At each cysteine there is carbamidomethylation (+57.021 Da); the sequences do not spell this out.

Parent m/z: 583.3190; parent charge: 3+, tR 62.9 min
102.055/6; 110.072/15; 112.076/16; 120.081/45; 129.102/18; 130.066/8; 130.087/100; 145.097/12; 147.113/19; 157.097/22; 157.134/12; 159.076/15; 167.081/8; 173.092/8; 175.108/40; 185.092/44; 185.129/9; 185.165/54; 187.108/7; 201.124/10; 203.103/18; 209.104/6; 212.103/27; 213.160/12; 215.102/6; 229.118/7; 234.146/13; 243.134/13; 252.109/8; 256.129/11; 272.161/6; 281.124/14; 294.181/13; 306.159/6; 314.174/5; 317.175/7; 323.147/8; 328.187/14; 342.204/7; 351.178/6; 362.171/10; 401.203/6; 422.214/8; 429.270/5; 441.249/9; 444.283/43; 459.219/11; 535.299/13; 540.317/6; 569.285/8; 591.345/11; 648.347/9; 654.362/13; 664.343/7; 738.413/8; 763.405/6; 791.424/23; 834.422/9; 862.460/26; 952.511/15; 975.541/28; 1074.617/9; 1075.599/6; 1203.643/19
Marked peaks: y1+ = 147.113 | y2+ = 294.181 | y3+ = 441.249 | y4+ = 540.317 | y5+ = 654.362 | y6+ = 791.424 | y7+ = 862.460 | y8+ = 975.541 | y9+ = 1074.617 | y10+ = 1203.643 | b2+ = 203.103 | y1-H2O+ = 129.102 | y1-NH3+ = 130.087 | b2-H2O+ = 185.092 | b3-H2O+ = 256.129 | a2+ = 175.108 | TA-CO internal = 145.097 | AI-CO internal = 157.134 | AS internal = 159.076 | TA internal = 173.092 | AI internal = 185.129 | VL-CO internal = 185.165 | EV-CO internal = 201.124 | AH internal = 209.104 | VL internal = 213.160 | EV internal = 229.118 | IE internal = 243.134 | HN internal = 252.109 | SAI internal = 272.161 | AIE internal = 314.174 | AHN internal = 323.147 | IEV internal = 342.204 | HNV internal = 351.178 | SAIE internal = 401.203 | AHNV internal = 422.214 | immonium E = 102.055 | immonium H = 110.072 | immonium F = 120.081
Matches:
- TTASAIEVLAHNVFFK, 0.99
Mods: none
Chemical formula: C81H126N20O23
Intensity explained: 69%
Backbone bonds with an ion: 11 of 15
Precursor neutral mass: 1746.935 Da
Residues the ladder does not order: A3-I6

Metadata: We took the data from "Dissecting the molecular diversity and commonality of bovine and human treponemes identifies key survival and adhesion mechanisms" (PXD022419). Recorded for this sample: organism: Treponema pedis; material: cell pellet. Digestion enzyme: trypsin. MS used: Q Exactive.